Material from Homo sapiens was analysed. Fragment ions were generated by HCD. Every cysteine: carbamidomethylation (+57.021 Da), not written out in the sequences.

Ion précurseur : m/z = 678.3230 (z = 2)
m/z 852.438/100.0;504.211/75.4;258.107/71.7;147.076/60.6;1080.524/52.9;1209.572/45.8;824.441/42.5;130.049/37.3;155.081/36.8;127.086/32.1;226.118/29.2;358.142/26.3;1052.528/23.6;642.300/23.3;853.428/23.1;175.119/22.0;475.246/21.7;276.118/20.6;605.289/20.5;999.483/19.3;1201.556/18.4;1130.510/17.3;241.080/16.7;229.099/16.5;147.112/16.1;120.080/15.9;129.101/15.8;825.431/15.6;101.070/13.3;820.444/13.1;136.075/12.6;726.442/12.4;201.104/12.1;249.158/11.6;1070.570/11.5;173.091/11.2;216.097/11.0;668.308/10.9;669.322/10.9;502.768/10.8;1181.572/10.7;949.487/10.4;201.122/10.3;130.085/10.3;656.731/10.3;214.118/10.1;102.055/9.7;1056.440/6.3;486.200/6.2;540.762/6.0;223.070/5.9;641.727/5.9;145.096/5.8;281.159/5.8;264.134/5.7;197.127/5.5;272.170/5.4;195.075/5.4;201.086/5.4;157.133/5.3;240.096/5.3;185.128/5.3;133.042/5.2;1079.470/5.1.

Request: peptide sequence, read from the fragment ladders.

The neutral mass of the precursor (m/z 678.3230, 2+) is 1354.631 Da.

y ions in order from the C-terminus, measured from water plus a proton (19.018):
y1 147.076: +128.058 = Q
y2 276.118: +129.042 = E
y4 504.211: +228.093 = a gap that fits D + L/I, or E + V, or M + P, or N + N (order open)
y(n) 999.483: +495.272 = an unread stretch
y(n) 1201.556: +202.073 = a gap that fits A + M, or D + S (order open)
Gap from the last y ion to MH+: 154.08 = a gap that fits G + P (order open)

Take a proton (1.007) as the start and read the b series from the N-terminus:
b2 155.081: +154.074 = a gap that fits G + P (order open)
b3 226.118: +71.037 = A
b5 486.200: +260.082 = a gap that fits E + M (order open)
b6 642.300: +156.100 = R
b8 852.438: +210.138 = a gap that fits L/I + P (order open)
b9 949.487: +97.049 = P
b10 1080.524: +131.037 = M
b11 1209.572: +129.048 = E
From: last b ion; to: whole peptide (MH+ - H2O); difference: 128.06 = Q

From b 226.118, y 999.483 and the neutral mass: 131.05 = M
From b 486.200, y 999.483 and the neutral mass: 129.04 = E

Sequence with mass gaps: [154.074]AMER[210.138]PMEQ.

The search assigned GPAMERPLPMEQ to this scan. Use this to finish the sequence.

154.074 = GP (calculated 154.074)
210.138 = PL (calculated 210.137)
Peptide mass: 1354.637 Da (calculated).

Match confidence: secure, 99%
Identified fragments: 147.076 (y1); 276.118 (y2); 504.211 (y4); 999.483 (y8); 1201.556 (y10); 155.081 (b2); 226.118 (b3); 486.200 (b5); 642.300 (b6); 852.438 (b8); 949.487 (b9); 475.246 (b9^2+); 1080.524 (b10); 540.762 (b10^2+); 1209.572 (b11); 605.289 (b11^2+); 130.049 (y1-NH3); 258.107 (y2-H2O); 853.428 (y7-NH3); 127.086 (a2); 824.441 (a8); 1052.528 (a10); 1181.572 (a11); 669.322 (parent-H2O^2+); 201.104 (int(PM-CO)); 229.099 (int(PM)); 358.142 (int(PME)); 101.070 (Q immonium); 102.055 (E immonium)